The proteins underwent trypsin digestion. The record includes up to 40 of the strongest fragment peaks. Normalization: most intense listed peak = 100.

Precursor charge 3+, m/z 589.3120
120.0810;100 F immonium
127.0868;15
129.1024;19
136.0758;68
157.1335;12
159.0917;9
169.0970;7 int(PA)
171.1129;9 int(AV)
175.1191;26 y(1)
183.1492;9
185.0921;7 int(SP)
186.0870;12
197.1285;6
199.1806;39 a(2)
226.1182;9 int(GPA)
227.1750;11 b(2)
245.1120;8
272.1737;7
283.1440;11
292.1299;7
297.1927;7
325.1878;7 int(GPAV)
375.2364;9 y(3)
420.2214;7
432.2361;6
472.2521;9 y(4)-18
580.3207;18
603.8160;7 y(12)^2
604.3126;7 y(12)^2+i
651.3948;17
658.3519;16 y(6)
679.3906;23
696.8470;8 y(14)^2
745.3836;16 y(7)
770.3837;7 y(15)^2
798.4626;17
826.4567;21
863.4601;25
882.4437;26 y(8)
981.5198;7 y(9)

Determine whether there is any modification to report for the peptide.
No.

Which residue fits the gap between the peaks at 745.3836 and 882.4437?
The interval measures 137.0601 and matches histidine (H), residue mass 137.0589.

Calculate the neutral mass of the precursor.
1764.914 Da, obtained as 3 × (m/z − 1.00728).

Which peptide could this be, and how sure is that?
LLFGEGPAVHSPADVTR - confident

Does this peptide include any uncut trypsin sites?
No, none.